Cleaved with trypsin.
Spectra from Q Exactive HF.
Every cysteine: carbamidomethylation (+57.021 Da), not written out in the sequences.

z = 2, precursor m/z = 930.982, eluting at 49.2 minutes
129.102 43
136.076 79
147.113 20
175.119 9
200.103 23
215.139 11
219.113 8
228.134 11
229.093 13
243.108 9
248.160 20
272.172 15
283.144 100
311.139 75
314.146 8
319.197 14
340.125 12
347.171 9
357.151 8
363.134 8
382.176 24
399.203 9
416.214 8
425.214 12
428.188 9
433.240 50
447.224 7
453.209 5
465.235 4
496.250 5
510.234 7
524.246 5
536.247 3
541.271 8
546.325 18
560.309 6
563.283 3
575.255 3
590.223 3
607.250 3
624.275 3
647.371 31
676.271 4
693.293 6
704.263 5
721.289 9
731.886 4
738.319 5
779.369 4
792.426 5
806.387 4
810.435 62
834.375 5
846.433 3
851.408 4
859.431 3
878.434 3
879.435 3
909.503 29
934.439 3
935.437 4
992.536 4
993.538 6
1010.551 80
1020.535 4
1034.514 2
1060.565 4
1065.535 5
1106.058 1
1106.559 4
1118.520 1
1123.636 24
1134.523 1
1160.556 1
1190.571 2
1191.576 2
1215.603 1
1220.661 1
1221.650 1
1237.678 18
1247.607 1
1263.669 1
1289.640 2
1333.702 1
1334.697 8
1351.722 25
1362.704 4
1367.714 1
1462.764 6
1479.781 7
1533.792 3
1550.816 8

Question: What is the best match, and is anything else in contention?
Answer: YFAQNNITVYTINATK
Probability: 0.99

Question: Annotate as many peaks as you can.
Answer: y_1-H2O at 129.102, Imm-Y at 136.076, y_1 at 147.113, int AQ at 200.103, int IT at 215.139, int FA at 219.113, int NI at 228.134, int NN at 229.093, int QN at 243.108, y_2 at 248.160, a_2 at 283.144, b_2 at 311.139, int AQN at 314.146, y_3 at 319.197, int FAQ at 347.171, int QNN at 357.151, b_3 at 382.176, y_4-NH3 at 416.214, int AQNN at 428.188, y_4 at 433.240, int TVYT at 465.235, b_4 at 510.234, y_5 at 546.325, b_5-NH3 at 607.250, b_5 at 624.275, y_6 at 647.371, b_6-NH3 at 721.289, y_13-NH3++ at 731.886, b_6 at 738.319, y_7-H2O at 792.426, y_7 at 810.435, b_7-NH3 at 834.375, b_7 at 851.408, y_8 at 909.503, b_8-H2O at 934.439, y_9-H2O at 992.536, y_9 at 1010.551, y_10 at 1123.636, y_11-NH3 at 1220.661, y_11 at 1237.678, y_12-H2O at 1333.702, y_12-NH3 at 1334.697, y_12 at 1351.722, y_13-NH3 at 1462.764, y_13 at 1479.781, y_14-NH3 at 1533.792, y_14 at 1550.816

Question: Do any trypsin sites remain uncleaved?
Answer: No.

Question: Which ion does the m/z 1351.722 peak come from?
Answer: The peak at m/z 1351.722 belongs to y_12, i.e. the last 12 residues (NNITVYTINATK), charge 1+.

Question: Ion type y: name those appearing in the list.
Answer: y1, y2, y3, y4, y5, y6, y7, y8, y9, y10, y11, y12, y13 and y14.